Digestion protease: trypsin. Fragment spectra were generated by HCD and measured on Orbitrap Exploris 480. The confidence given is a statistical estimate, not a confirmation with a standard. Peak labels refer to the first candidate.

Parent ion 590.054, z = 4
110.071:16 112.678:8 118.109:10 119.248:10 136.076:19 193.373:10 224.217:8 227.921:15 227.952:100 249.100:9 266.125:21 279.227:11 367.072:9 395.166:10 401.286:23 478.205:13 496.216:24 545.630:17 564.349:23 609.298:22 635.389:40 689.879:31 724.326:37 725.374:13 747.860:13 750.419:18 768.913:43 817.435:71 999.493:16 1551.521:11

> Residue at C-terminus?
Arginine [R].

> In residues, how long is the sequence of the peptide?
Length: 20 residues.

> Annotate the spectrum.
110.071 = imm(H), 136.076 = imm(Y), 249.100 = b2-NH3, 266.125 = b2, 395.166 = b3, 401.286 = y3, 478.205 = b4-H2O, 496.216 = b4, 564.349 = y4, 609.298 = b5, 635.389 = y5, 689.879 = y11 2+, 724.326 = b6, 747.860 = b13 2+, 750.419 = y6, 768.913 = y13 2+, 817.435 = y14 2+

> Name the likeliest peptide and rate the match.
HQETLDPSAPRDFIDAYLLR
Conf.: 0.99

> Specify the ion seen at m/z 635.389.
Ion y5 is the peak at m/z 635.389: the last 5 residues (AYLLR), charge 1+.

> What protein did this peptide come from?
Cytochrome P450 (LOC101711936, A0AAX6SD97, Heterocephalus glaber), residues 176 to 195 (not unique: other genes encoding it, 2).